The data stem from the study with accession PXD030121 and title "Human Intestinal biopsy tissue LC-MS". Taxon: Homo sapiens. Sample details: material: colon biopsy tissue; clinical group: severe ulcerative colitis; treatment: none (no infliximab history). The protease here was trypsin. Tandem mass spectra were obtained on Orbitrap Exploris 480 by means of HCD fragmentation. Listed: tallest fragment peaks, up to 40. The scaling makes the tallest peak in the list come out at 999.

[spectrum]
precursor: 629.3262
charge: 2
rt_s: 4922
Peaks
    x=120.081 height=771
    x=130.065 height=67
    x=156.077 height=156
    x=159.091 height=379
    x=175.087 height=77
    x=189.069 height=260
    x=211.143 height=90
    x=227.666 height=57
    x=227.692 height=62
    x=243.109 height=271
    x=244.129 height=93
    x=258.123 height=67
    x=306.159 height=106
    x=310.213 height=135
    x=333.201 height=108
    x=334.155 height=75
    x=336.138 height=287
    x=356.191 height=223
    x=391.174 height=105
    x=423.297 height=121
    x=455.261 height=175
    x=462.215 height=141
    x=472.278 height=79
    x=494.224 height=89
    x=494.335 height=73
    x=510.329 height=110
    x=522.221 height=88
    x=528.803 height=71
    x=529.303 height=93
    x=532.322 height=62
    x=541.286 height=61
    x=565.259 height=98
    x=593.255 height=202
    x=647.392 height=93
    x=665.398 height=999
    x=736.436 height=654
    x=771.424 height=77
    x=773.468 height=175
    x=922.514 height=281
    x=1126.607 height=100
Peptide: MGFWAPLVLSH [confident, 99%]
Modifications: none | Elemental formula: C61H88N14O13S | Monoisotopic mass: 1256.6376 Da | Error: +0.2 ppm | Explained intensity: 86% | Bond coverage: 9 of 10 | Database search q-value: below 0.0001 | Organism: Homo sapiens | Specificity: one end was not made by the enzyme
Ions assigned: 156.077 -> y1+; 243.109 -> y2+; 356.191 -> y3+; 455.261 -> y4+; 665.398 -> y6+; 333.201 -> y6++; 736.436 -> y7+; 922.514 -> y8+; 1126.607 -> y10+; 189.069 -> b2+; 336.138 -> b3+; 522.221 -> b4+; 593.255 -> b5+; 647.392 -> y6-H2O+; 494.224 -> a4+; 565.259 -> a5+; 211.143 -> internal-PL; 258.123 -> internal-WA; 306.159 -> internal-FW-CO; 310.213 -> internal-PLV; 334.155 -> internal-FW; 391.174 -> internal-GFW; 423.297 -> internal-PLVL; 462.215 -> internal-GFWA; 510.329 -> internal-PLVLS; 120.081 -> imm F; 159.091 -> imm W